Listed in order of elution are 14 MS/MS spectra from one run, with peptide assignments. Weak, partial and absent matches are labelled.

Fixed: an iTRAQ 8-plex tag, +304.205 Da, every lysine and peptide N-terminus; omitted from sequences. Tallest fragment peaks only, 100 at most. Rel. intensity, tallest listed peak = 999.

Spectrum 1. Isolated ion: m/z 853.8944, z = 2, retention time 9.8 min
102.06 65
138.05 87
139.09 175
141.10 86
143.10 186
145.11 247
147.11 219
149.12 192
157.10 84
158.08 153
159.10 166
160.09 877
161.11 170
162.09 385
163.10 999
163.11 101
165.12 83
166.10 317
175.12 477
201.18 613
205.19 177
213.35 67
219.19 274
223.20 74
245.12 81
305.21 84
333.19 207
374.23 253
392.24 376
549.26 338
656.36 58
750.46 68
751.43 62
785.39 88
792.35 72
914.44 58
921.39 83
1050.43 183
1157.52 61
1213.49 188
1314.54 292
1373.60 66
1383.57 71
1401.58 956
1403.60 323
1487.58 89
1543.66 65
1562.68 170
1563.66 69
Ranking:
#1 STYEENESEASR with an M+1 precursor, almost certain, 99%
Order not fixed by the main ion series: N6-E7, S8-E9, A10-S11
What each peak is:
175.12 → y1
333.19 → y3
549.26 → y5
792.35 → y7
921.39 → y8
1050.43 → y9
1213.49 → y10
1314.54 → y11
392.24 → b1
656.36 → b3
785.39 → b4
914.44 → b5
1157.52 → b7
1373.60 → b9
245.12 → y2-NH3
102.06 → imm(E)
305.21 → tag ion

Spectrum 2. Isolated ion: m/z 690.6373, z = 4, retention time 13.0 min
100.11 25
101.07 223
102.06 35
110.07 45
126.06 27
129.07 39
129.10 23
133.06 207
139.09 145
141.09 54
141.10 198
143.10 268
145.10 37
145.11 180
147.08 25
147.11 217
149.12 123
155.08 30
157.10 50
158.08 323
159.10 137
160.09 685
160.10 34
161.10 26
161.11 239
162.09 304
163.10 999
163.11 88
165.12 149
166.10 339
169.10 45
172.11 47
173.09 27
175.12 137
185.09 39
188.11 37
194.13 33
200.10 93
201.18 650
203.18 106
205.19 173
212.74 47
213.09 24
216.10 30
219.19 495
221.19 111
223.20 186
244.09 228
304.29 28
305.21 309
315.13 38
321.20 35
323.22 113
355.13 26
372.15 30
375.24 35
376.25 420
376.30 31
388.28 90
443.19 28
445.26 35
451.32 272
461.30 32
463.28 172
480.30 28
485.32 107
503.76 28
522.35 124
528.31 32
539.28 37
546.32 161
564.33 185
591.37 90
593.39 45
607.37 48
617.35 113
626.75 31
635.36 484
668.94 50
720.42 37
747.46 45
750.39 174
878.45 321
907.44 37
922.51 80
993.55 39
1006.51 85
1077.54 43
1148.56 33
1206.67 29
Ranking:
#1 ASTAN(deam)QQAATTESAKPAAK, almost certain, 98%
Order not fixed by the main ion series: A9-P16
What each peak is:
451.32 → y1
522.35 → y2
593.39 → y3
376.25 → b1
463.28 → b2
564.33 → b3
635.36 → b4
750.39 → b5
878.45 → b6
1006.51 → b7
1077.54 → b8
445.26 → b2-H2O
546.32 → b3-H2O
617.35 → b4-H2O
607.37 → a4
315.13 → internal AN(deam)Q
372.15 → internal N(deam)QQ
443.19 → internal AN(deam)QQ
720.42 → internal ESAK
101.07 → imm(Q)
102.06 → imm(E)
305.21 → tag ion

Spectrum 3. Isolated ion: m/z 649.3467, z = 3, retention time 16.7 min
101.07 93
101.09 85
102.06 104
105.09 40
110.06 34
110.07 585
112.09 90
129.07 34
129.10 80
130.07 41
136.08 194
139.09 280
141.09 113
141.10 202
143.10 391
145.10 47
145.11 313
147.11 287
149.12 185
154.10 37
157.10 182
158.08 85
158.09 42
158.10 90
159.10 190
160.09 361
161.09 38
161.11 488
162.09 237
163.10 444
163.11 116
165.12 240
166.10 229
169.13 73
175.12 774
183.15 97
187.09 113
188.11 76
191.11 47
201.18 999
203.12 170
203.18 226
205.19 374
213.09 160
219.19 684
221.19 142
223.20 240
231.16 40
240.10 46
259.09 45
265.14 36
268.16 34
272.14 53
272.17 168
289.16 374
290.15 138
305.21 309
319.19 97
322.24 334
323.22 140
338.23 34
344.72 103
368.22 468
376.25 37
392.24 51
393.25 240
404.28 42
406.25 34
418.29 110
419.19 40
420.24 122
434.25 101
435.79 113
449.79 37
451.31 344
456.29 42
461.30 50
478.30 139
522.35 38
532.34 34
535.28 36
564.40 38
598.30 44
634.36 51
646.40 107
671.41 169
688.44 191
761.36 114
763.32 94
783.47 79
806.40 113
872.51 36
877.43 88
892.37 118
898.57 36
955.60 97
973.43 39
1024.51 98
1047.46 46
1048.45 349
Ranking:
#1 RLNPIGVENTEEN(deam)R, about even, 60%
#2 RLNPIGVEN(deam)TEENR, less likely, 30%
What each peak is under the best match:
175.12 → y1
290.15 → y2
419.19 → y3
763.32 → y6
892.37 → y7
1048.45 → y9
231.16 → b1²⁺
688.44 → b3
344.72 → b3²⁺
393.25 → b4²⁺
898.57 → b5
449.79 → b5²⁺
955.60 → b6
478.30 → b6²⁺
158.09 → y1-NH3
671.41 → b3-NH3
102.06 → imm(E)
112.09 → imm(R-NH3)
305.21 → tag ion

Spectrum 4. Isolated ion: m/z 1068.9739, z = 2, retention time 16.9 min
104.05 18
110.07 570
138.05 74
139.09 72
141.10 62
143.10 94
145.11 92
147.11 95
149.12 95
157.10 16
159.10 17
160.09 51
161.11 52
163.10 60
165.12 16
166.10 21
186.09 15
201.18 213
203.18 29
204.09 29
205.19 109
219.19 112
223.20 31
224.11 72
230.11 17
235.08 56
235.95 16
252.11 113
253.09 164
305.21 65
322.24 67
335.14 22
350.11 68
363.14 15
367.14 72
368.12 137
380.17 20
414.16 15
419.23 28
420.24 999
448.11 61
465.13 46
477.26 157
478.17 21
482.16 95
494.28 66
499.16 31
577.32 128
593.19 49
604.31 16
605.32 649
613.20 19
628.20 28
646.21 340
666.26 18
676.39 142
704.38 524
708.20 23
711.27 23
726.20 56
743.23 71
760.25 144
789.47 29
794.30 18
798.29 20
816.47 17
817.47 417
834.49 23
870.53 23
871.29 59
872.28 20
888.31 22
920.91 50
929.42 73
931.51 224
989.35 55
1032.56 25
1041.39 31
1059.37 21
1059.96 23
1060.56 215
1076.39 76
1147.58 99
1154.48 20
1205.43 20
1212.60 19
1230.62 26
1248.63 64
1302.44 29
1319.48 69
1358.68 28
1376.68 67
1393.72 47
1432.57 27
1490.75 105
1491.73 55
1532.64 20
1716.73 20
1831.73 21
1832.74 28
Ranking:
#1 DGQVINESTQNHDDME with an M+1 precursor, almost certain, 99%
Order not fixed by the main ion series: H12-D14, M15-E16
What each peak is:
646.21 → y5
760.25 → y6
888.31 → y7
989.35 → y8
1076.39 → y9
1205.43 → y10
1319.48 → y11
1432.57 → y12
1716.73 → y15
420.24 → b1
477.26 → b2
605.32 → b3
704.38 → b4
817.47 → b5
931.51 → b6
1060.56 → b7
1147.58 → b8
1248.63 → b9
1376.68 → b10
1490.75 → b11
929.42 → b14²⁺
628.20 → y5-H2O
743.23 → y6-NH3
871.29 → y7-NH3
1059.37 → y9-NH3
1302.44 → y11-NH3
1230.62 → b9-H2O
1358.68 → b10-H2O
920.91 → b14-NH3²⁺
577.32 → a3
676.39 → a4
789.47 → a5
1032.56 → a7
1059.96 → p-NH3²⁺
186.09 → internal GQ
224.11 → internal NH-CO
230.11 → internal TQ
252.11 → internal NH
253.09 → internal HD
367.14 → internal NHD
368.12 → internal HDD
380.17 → internal QNH
482.16 → internal NHDD
499.16 → internal HDDM
104.05 → imm(M)
110.07 → imm(H)
305.21 → tag ion

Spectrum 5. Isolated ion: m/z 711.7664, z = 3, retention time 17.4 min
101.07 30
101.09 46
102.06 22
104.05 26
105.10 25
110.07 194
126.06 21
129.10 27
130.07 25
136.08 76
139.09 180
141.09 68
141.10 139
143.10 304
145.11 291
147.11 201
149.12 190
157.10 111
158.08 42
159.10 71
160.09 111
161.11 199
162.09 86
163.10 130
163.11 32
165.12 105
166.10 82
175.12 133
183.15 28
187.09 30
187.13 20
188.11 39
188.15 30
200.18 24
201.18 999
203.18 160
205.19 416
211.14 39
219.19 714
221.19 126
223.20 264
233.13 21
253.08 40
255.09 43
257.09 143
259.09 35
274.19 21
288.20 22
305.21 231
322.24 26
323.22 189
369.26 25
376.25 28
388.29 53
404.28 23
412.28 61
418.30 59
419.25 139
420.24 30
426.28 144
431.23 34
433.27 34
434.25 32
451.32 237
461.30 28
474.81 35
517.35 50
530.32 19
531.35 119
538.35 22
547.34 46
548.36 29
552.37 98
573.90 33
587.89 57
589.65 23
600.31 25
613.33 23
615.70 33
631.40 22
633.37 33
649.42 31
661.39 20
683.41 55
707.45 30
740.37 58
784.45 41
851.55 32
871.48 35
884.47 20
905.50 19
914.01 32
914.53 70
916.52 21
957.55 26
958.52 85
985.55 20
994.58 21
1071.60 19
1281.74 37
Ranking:
#1 NKPLISSTMTK with an M+1 precursor, highly likely, 90%
Order not fixed by the main ion series: none
What each peak is:
451.32 → y1
552.37 → y2
683.41 → y3
784.45 → y4
871.48 → y5
958.52 → y6
1071.60 → y7
1281.74 → y9
419.25 → b1
851.55 → b2
426.28 → b2²⁺
474.81 → b3²⁺
531.35 → b4²⁺
587.89 → b5²⁺
631.40 → b6²⁺
104.05 → imm(M)
305.21 → tag ion

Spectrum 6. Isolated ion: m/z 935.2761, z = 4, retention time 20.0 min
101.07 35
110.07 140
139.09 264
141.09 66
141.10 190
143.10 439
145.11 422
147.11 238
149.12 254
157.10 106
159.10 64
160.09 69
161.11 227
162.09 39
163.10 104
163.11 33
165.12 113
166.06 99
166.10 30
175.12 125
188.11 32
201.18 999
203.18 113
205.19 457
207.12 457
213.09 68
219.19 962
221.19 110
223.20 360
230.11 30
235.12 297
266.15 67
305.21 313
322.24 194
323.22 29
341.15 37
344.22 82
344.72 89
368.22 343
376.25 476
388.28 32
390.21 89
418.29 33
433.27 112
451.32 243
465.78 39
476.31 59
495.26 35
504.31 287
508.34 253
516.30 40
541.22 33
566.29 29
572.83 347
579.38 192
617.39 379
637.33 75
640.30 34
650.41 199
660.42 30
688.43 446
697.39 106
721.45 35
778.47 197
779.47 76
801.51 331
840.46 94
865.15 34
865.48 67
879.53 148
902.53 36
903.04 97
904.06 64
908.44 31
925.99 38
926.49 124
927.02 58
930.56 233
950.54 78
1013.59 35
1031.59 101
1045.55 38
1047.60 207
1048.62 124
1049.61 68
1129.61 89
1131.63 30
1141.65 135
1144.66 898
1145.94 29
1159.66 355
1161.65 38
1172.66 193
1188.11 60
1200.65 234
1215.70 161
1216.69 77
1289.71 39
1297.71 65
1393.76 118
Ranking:
#1 AGAIAIETQPHPGEQEVGKAPPATGAAAGK with an M+1 precursor, almost certain, 99%
Order not fixed by the main ion series: P10-H11, P12-E16, V17-G18
What each peak is:
451.32 → y1
508.34 → y2
579.38 → y3
650.41 → y4
721.45 → y5
778.47 → y6
879.53 → y7
950.54 → y8
1047.60 → y9
1144.66 → y10
572.83 → y10²⁺
1215.70 → y11
902.53 → y14²⁺
1172.66 → y19²⁺
1289.71 → y21²⁺
376.25 → b1
433.27 → b2
504.31 → b3
617.39 → b4
688.43 → b5
801.51 → b6
930.56 → b7
1031.59 → b8
1159.66 → b9
1393.76 → b11
697.39 → b11²⁺
1045.55 → b18²⁺
865.15 → b20³⁺
1013.59 → b8-H2O
1141.65 → b9-H2O
476.31 → a3
157.10 → internal VG
207.12 → internal PH-CO
230.11 → internal TQ
235.12 → internal PH
266.15 → internal APP
541.22 → internal PGEQE
101.07 → imm(Q)
110.07 → imm(H)
305.21 → tag ion
865.48 → b20³⁺+i
903.04 → y14²⁺+i

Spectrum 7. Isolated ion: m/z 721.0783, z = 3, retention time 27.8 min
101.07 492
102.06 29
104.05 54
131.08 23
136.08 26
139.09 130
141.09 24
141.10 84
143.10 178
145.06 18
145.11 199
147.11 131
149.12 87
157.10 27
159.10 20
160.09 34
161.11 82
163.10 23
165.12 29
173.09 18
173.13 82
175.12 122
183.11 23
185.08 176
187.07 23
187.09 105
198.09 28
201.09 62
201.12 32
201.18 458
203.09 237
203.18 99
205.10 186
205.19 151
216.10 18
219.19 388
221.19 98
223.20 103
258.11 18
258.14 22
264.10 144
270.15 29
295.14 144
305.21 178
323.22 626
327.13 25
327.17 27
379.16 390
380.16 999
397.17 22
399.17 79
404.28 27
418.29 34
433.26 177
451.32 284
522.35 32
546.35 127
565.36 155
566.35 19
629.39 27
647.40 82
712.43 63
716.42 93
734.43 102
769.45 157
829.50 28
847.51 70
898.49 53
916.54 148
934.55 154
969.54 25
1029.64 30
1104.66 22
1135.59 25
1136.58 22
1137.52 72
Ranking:
#1 QITSISIGSAEGFNK with an M+1 precursor, almost certain, 99%
Order not fixed by the main ion series: I7-G8
What each peak is:
451.32 → y1
565.36 → y2
712.43 → y3
769.45 → y4
898.49 → y5
969.54 → y6
433.26 → b1
546.35 → b2
647.40 → b3
734.43 → b4
847.51 → b5
934.55 → b6
1104.66 → b8
629.39 → b3-H2O
716.42 → b4-H2O
829.50 → b5-H2O
916.54 → b6-H2O
1029.64 → b7-H2O
198.09 → internal GSA-H2O
216.10 → internal GSA
258.11 → internal AEG
258.14 → internal SIG
101.07 → imm(Q)
102.06 → imm(E)
305.21 → tag ion

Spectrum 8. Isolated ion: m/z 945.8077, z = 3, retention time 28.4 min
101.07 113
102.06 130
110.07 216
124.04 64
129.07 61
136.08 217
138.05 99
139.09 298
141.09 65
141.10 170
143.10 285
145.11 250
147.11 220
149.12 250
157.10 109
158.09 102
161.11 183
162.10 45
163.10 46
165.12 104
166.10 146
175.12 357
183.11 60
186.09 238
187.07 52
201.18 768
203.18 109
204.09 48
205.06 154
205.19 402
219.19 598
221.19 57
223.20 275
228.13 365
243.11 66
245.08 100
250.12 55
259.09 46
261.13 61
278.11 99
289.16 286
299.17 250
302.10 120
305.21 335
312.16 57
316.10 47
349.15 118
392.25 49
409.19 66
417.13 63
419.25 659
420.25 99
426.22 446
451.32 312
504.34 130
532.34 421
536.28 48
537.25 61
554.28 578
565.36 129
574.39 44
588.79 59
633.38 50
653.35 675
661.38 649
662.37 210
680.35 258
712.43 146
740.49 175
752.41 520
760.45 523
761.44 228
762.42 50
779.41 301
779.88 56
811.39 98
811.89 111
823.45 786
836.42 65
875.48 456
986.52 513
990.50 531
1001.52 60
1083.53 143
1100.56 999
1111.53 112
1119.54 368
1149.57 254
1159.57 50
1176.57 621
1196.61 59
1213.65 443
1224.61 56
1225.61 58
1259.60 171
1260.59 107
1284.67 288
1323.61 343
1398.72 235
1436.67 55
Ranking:
#1 NLEVDDEGM(ox)LNALNYAVVQHNR with an M+1 precursor, almost certain, 99%
Order not fixed by the main ion series: none
What each peak is:
175.12 → y1
289.16 → y2
426.22 → y3
554.28 → y4
653.35 → y5
752.41 → y6
823.45 → y7
986.52 → y8
1100.56 → y9
1213.65 → y10
1284.67 → y11
1398.72 → y12
419.25 → b1
532.34 → b2
661.38 → b3
760.45 → b4
875.48 → b5
990.50 → b6
1119.54 → b7
1176.57 → b8
1323.61 → b9
1436.67 → b10
158.09 → y1-NH3
409.19 → y3-NH3
537.25 → y4-NH3
1083.53 → y9-NH3
1196.61 → y10-NH3
1259.60 → b9-CH4SO
504.34 → a2
633.38 → a3
186.09 → internal NA
187.07 → internal EG
205.06 → internal GM(ox)
228.13 → internal LN
245.08 → internal DE
250.12 → internal NY-CO
261.13 → internal M(ox)L
278.11 → internal NY
299.17 → internal LNA
302.10 → internal DEG
349.15 → internal NYA
417.13 → internal DDEG
101.07 → imm(Q)
102.06 → imm(E)
110.07 → imm(H)
136.08 → imm(Y)
305.21 → tag ion

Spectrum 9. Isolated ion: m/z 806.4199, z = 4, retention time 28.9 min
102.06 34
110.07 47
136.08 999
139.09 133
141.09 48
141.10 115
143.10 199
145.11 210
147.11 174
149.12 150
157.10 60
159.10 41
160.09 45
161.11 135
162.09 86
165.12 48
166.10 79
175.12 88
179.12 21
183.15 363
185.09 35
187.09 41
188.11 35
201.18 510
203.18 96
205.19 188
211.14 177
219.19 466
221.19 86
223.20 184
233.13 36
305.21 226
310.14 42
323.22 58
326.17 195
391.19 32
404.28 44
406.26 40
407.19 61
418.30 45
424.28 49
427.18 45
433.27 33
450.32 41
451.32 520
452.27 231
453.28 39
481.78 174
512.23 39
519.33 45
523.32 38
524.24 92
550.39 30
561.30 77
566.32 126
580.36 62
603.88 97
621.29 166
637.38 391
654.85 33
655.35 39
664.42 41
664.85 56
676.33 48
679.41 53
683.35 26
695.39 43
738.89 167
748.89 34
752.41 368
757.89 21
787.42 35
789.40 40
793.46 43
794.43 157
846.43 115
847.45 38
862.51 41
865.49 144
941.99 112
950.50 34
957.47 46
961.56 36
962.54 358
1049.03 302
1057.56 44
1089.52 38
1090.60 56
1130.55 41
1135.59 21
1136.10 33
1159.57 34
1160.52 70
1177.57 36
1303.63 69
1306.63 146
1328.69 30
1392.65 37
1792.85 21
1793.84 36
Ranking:
#1 FNLDGTAERPAPPPDVDYPLDGEK with an M+1 precursor, almost certain, 99%
Order not fixed by the main ion series: F1-N2, G5-T6, A7-R9, P10-A11, P13-D15, V16-D17
What each peak is:
451.32 → y1
580.36 → y2
637.38 → y3
752.41 → y4
865.49 → y5
962.54 → y6
481.78 → y6²⁺
1135.59 → y18²⁺
566.32 → b2
679.41 → b3
794.43 → b4
654.85 → b9²⁺
738.89 → b11²⁺
787.42 → b12²⁺
941.99 → b15²⁺
1049.03 → b17²⁺
1130.55 → b18²⁺
424.28 → a1
310.14 → internal PPD
326.17 → internal PLD
407.19 → internal PPPD
427.18 → internal PDVD
512.23 → internal PLDGE
524.24 → internal PPDVD
621.29 → internal PPPDVD
102.06 → imm(E)
136.08 → imm(Y)
305.21 → tag ion
655.35 → b9²⁺+i

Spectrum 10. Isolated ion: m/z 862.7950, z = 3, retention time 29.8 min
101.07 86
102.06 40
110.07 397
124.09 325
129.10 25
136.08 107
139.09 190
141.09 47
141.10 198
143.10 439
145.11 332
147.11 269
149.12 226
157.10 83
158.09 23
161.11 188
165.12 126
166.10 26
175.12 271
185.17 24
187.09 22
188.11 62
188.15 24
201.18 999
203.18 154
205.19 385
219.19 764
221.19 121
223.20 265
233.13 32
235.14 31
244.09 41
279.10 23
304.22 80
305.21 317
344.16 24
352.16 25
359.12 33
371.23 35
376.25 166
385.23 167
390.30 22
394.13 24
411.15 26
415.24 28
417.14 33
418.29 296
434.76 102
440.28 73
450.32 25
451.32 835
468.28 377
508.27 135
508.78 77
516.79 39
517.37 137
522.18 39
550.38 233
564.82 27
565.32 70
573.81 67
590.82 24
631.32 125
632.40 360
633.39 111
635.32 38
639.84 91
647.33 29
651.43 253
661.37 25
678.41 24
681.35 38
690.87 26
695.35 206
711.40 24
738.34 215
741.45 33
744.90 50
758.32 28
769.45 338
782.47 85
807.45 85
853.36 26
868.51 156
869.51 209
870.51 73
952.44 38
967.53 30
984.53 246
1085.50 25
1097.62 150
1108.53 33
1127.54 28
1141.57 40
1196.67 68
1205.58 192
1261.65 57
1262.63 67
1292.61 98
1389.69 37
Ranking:
#1 LVDHVYDDQVIDSMTVK with an M+1 precursor, almost certain, 99%
Order not fixed by the main ion series: Y6-D7
What each peak is:
451.32 → y1
550.38 → y2
651.43 → y3
782.47 → y4
869.51 → y5
984.53 → y6
1097.62 → y7
1196.67 → y8
418.29 → b1
517.37 → b2
632.40 → b3
769.45 → b4
385.23 → b4²⁺
868.51 → b5
434.76 → b5²⁺
573.81 → b7²⁺
1261.65 → b8
631.32 → b8²⁺
1389.69 → b9
695.35 → b9²⁺
744.90 → b10²⁺
390.30 → a1
741.45 → a4
352.16 → internal VDH
359.12 → internal DDQ
394.13 → internal YDD
522.18 → internal YDDQ
101.07 → imm(Q)
110.07 → imm(H)
136.08 → imm(Y)
305.21 → tag ion

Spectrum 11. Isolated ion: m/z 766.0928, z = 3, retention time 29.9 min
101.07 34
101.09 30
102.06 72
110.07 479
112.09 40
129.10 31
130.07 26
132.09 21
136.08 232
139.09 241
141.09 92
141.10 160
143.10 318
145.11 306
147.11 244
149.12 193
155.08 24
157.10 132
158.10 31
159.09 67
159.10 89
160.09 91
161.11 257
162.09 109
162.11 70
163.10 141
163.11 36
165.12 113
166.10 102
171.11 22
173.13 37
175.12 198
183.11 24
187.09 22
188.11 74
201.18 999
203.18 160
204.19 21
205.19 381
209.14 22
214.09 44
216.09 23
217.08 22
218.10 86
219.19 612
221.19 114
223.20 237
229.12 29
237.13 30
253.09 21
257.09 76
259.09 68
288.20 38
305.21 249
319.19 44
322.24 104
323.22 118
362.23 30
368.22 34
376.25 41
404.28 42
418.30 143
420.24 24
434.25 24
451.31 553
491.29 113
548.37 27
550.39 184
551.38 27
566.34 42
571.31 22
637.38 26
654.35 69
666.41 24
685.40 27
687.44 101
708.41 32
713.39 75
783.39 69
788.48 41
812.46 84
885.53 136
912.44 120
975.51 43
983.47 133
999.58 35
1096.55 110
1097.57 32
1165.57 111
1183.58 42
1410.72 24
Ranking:
#1 WYEEALSINPTHVK with an M+1 precursor, almost certain, 99%
Order not fixed by the main ion series: none
What each peak is:
451.31 → y1
550.39 → y2
687.44 → y3
788.48 → y4
885.53 → y5
999.58 → y6
491.29 → b1
654.35 → b2
783.39 → b3
912.44 → b4
983.47 → b5
1096.55 → b6
1183.58 → b7
1410.72 → b9
812.46 → y12-H2O²⁺
1165.57 → b7-H2O
102.06 → imm(E)
110.07 → imm(H)
136.08 → imm(Y)
159.09 → imm(W)
305.21 → tag ion

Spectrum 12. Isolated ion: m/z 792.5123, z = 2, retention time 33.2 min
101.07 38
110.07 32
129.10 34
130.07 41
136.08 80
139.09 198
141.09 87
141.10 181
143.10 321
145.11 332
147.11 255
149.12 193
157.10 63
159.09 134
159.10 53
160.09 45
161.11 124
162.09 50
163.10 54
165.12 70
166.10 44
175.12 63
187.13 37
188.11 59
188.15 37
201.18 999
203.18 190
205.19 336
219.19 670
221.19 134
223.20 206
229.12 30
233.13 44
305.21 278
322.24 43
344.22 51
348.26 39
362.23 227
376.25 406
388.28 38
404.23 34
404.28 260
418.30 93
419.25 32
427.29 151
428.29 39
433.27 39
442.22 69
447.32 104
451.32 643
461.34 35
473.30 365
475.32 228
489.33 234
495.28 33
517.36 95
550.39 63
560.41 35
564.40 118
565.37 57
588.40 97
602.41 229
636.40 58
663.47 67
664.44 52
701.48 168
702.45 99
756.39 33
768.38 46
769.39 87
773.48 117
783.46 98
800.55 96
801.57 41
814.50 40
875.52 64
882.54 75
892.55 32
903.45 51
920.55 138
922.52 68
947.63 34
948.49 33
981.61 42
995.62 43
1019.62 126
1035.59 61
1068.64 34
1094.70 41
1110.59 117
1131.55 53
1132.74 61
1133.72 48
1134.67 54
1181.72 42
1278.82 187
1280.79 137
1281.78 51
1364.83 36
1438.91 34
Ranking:
#1 GLLNAFVIK with an M+1 precursor, highly likely, 95%
Order not fixed by the main ion series: none
What each peak is:
451.32 → y1
564.40 → y2
663.47 → y3
995.62 → y6
362.23 → b1
475.32 → b2
588.40 → b3
702.45 → b4
773.48 → b5
920.55 → b6
1019.62 → b7
447.32 → a2
560.41 → a3
892.55 → a6
305.21 → tag ion

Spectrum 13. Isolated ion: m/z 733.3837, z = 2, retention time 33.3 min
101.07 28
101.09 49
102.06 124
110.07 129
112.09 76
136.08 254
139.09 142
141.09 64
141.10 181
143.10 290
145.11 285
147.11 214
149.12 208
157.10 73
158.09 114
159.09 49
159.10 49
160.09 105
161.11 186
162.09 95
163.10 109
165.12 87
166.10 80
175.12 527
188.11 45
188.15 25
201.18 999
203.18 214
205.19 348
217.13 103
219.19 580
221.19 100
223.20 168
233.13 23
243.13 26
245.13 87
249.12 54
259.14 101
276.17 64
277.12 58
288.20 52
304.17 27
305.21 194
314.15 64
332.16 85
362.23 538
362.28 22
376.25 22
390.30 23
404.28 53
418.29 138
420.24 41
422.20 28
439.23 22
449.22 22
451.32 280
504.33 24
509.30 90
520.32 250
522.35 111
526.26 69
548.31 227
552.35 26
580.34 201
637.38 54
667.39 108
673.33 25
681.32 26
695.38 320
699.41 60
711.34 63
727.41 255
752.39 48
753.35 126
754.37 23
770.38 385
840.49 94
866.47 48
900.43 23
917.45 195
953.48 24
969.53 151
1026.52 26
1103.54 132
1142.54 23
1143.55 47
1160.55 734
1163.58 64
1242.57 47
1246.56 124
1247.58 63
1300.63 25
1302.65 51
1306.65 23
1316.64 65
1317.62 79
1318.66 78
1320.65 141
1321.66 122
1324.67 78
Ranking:
#1 GWFPFSYTR with an M+1 precursor, almost certain, 99%
Order not fixed by the main ion series: none
What each peak is:
175.12 → y1
276.17 → y2
439.23 → y3
526.26 → y4
673.33 → y5
770.38 → y6
917.45 → y7
1103.54 → y8
362.23 → b1
548.31 → b2
695.38 → b3
1026.52 → b6
158.09 → y1-NH3
259.14 → y2-NH3
422.20 → y3-NH3
753.35 → y6-NH3
900.43 → y7-NH3
520.32 → a2
667.39 → a3
314.15 → internal PFS-H2O
332.16 → internal PFS
112.09 → imm(R-NH3)
136.08 → imm(Y)
159.09 → imm(W)
305.21 → tag ion

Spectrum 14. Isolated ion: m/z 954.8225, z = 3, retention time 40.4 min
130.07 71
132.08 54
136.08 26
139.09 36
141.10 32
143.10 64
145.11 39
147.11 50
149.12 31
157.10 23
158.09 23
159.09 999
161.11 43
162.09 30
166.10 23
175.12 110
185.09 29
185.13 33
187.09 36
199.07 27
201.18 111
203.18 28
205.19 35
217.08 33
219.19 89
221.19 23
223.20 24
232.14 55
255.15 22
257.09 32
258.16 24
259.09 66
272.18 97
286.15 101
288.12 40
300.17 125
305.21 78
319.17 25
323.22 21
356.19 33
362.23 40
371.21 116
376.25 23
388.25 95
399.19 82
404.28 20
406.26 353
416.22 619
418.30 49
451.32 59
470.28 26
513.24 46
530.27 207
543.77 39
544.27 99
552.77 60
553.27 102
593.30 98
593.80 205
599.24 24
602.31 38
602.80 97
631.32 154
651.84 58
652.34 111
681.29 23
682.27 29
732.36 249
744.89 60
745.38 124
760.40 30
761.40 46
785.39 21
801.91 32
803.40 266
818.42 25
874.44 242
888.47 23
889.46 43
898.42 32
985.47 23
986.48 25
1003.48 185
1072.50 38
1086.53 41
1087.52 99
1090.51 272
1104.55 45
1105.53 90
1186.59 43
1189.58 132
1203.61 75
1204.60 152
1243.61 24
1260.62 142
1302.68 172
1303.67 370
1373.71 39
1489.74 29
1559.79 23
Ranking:
#1 TPEQ(deam)GADTVVWLAVSEAATTNPSGR, highly likely, 95%
Order not fixed by the main ion series: P2-Q4, D7-T8
What each peak is:
175.12 → y1
232.14 → y2
319.17 → y3
416.22 → y4
530.27 → y5
631.32 → y6
732.36 → y7
803.40 → y8
874.44 → y9
1003.48 → y10
1090.51 → y11
1189.58 → y12
1260.62 → y13
1373.71 → y14
1559.79 → y15
406.26 → b1
761.40 → b4
818.42 → b5
889.46 → b6
1105.53 → b8
1204.60 → b9
1303.67 → b10
1489.74 → b11
158.09 → y1-NH3
513.24 → y5-NH3
785.39 → y8-H2O
985.47 → y10-H2O
1072.50 → y11-H2O
986.48 → b7-H2O
1087.52 → b8-H2O
1186.59 → b9-H2O
157.10 → internal PS-CO
185.09 → internal PS
185.13 → internal LA
199.07 → internal DT-H2O
217.08 → internal DT
258.16 → internal VW-CO
259.09 → internal EQ(deam)
272.18 → internal WL-CO
286.15 → internal VW
288.12 → internal ADT
300.17 → internal WL
371.21 → internal WLA
159.09 → imm(W)

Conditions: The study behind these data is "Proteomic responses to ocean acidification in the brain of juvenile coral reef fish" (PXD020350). Species of origin: Acanthochromis polyacanthus. The study examines how elevated CO2 (short-term, long-term developmental and inter-generational exposure) affects the brain proteome of 5-week-old juvenile spiny damselfish whose parents were either behaviourally sensitive or tolerant to elevated CO2. Pools of three brains per treatment and parental phenotype were labelled with iTRAQ 8-plex, giving two experiments (two family lines) each mixing four CO2 treatments for two parental phenotypes. The digestion used trypsin. Instrument: Q Exactive HF.